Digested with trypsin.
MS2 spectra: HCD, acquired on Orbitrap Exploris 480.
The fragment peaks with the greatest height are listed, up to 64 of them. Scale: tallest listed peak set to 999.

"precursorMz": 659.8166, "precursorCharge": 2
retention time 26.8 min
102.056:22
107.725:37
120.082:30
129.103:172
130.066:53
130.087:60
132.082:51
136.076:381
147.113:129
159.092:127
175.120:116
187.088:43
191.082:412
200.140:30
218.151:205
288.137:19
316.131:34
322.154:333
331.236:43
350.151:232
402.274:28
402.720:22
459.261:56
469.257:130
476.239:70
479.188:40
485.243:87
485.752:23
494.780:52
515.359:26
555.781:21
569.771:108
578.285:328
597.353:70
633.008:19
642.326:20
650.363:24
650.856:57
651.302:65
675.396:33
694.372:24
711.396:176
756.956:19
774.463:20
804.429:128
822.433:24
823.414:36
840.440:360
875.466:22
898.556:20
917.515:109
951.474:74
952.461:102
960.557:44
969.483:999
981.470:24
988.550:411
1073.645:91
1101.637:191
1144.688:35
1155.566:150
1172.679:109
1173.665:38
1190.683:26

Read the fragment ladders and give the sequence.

The precursor sits at m/z 659.8166 with charge 2+, so the neutral mass is 1317.619 Da.

Reading from the C-terminal end, the y series starts at water plus a proton (19.018):
y1 175.120: +156.102 = R
y3 469.257: +294.137 = possibly F + F
y4 597.353: +128.096 = K
y5 711.396: +114.043 = N
y6 840.440: +129.044 = E
y7 969.483: +129.043 = E
y8 1155.566: +186.083 = W
How far from the last y ion to MH+? 163.06 = Y

These singly charged ions give only part of the sequence: YWEENK<294.137>R.

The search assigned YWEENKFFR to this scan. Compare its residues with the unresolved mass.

FF weighs 294.137, for the gap of 294.137.
Total: 1317.614 Da calculated, 1317.619 Da from the precursor.

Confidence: secure
Annotated peaks:
ion	m/z
y(1)	175.120
y(3)	469.257
y(4)	597.353
y(5)	711.396
y(6)	840.440
y(7)	969.483
y(7)^2	485.243
y(8)	1155.566
y(8)^2	578.285
b(2)	350.151
y(5)-NH3	694.372
y(6)-H2O	822.433
y(6)-NH3	823.414
y(7)-H2O	951.474
y(7)-NH3	952.461
y(7)-H2O^2	476.239
y(8)-NH3^2	569.771
a(2)	322.154
parent-NH3^2	651.302
int(WE-CO)	288.137
int(WE)	316.131
imm. E	102.056
imm. F	120.082
imm. Y	136.076
imm. W	159.092
Another precursor seems to contribute: IREIYELAIAK, charge 2, m/z 659.89; its peaks: y(1) 147.113, y(2) 218.151, y(3) 331.236, y(4) 402.274, y(5) 515.359, b(6) 804.429, b(7) 917.515, b(8) 988.550, b(9) 1101.637, b(10) 1172.679